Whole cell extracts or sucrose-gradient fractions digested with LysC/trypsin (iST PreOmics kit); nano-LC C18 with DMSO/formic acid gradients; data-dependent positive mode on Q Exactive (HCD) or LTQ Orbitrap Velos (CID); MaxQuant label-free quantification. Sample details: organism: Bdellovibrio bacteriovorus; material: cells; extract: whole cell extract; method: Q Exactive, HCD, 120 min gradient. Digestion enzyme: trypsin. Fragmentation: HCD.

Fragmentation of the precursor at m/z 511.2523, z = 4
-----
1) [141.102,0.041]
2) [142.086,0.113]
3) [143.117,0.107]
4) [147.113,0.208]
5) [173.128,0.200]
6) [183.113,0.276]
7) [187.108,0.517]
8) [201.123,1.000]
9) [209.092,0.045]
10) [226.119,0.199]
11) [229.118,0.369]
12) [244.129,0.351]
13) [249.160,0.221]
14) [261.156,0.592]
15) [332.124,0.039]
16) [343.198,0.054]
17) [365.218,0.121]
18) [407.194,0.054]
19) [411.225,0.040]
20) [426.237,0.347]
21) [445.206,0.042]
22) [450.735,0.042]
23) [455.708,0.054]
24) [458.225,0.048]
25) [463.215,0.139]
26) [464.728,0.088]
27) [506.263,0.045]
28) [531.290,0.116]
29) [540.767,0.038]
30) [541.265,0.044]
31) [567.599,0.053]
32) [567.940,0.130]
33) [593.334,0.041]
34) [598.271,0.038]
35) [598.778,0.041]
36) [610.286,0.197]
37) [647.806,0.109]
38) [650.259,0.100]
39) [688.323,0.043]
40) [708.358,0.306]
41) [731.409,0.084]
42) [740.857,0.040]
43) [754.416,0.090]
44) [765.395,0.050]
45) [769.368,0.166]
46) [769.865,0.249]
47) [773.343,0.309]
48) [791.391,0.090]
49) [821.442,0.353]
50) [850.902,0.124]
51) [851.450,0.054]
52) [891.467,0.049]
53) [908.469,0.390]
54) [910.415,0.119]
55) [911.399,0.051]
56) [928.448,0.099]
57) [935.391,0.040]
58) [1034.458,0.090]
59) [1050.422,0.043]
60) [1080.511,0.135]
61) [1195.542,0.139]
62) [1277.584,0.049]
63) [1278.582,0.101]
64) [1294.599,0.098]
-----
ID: LDLYGK(+58.01)VDGLHYFSDNK (0.75); alternatively something else (0.25)
Explained peaks:
- 201.123: a2
- 261.156: y2
- 229.118: b2
- 244.129: y2-NH3
- 773.343: y6
- 708.358: b12-NH3++
- 769.865: y13++ M+1
- 147.113: y1
- 610.286: y5
- 769.368: y13++
- 1195.542: y10
- 463.215: y4
- 1080.511: y9
- 850.902: y14++
- 910.415: y7
- 647.806: y11++
- 1294.599: y11
- 407.194: int. YGK(+58.01)
- 343.198: int. GK(+58.01)V
- 455.708: y7++
- 567.599: y14+++
- 1277.584: y11-NH3
- 458.225: int. GK(+58.01)VD
- 506.263: int. YGK(+58.01)V
- 541.265: y9++ M+1
- 445.206: y4-H2O
- 598.778: y10++ M+1
- 740.857: y12++
- 540.767: y9++
- 598.271: y10++